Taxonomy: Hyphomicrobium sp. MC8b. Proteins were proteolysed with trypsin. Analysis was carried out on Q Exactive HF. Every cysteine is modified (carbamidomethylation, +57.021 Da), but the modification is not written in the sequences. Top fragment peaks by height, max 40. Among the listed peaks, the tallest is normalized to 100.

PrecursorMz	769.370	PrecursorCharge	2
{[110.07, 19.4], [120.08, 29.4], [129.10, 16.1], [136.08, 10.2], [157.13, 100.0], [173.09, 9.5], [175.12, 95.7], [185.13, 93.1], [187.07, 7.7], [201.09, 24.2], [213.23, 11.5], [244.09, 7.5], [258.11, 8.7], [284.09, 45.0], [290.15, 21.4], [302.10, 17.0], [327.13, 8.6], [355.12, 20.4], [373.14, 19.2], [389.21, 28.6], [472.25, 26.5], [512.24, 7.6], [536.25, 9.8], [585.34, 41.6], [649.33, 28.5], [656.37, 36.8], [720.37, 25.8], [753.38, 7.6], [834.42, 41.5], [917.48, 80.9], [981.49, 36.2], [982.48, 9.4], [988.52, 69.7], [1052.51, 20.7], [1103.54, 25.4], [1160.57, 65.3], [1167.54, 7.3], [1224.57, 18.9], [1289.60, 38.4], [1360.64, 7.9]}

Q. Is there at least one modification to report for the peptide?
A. No, none to report.

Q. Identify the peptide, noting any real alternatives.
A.
* LAEGDAFNSLMVDR (almost certain, 99%)

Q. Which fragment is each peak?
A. 157.13 = a(2) | 175.12 = y(1) | 185.13 = b(2) | 284.09 = int EGD-H2O | 834.42 = y(7) | 981.49 = y(8) | 120.08 = imm F | 389.21 = y(3) | 720.37 = y(6) | 201.09 = int AE | 290.15 = y(2) | 1052.51 = y(9) | 373.14 = int AEGD | 1224.57 = y(11) | 302.10 = int EGD | 173.09 = int AE-CO | 258.11 = int AEG | 187.07 = int EG | 244.09 = int GDA | 1167.54 = y(10)

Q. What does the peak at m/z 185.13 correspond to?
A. m/z 185.13 is assigned as b(2), that is, the first 2 residues (LA), charge 1+.